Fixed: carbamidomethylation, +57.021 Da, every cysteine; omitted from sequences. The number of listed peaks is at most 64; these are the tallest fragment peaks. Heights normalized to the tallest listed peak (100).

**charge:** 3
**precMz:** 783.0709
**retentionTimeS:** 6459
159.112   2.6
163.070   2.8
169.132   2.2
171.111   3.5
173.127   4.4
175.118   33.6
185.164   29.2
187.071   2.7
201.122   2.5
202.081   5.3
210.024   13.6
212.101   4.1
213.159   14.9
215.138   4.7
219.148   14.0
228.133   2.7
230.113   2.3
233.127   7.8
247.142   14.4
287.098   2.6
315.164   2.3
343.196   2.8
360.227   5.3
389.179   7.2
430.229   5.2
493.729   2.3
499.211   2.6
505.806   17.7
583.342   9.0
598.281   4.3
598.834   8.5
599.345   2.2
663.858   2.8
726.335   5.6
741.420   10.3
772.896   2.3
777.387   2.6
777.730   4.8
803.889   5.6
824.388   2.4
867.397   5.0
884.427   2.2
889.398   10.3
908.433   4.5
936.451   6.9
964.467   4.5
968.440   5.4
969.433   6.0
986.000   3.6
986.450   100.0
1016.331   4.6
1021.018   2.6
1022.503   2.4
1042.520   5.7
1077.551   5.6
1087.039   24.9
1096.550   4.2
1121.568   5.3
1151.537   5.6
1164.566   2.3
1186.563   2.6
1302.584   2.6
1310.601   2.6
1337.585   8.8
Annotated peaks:
175.118 y1
1087.039 b20++
505.806 y8++
247.142 b2
219.148 a2
741.420 y6
1337.585 b13
598.834 y10++
936.451 y17-NH3++
1042.520 y19-NH3++
1151.537 b11
803.889 b15++
360.227 b3
202.081 int GSG
964.467 b18-NH3++
777.387 prec-NH3+++
1021.018 b19-NH3++
Rank 1: FVLVGSGNPEEGELRPQLLDR + a sodium ion in place of a proton (+21.982 Da) (site open) [40%]
Precursor neutral mass: 2346.191 Da

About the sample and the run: Digestion enzyme: trypsin. Measured on Q Exactive (HCD).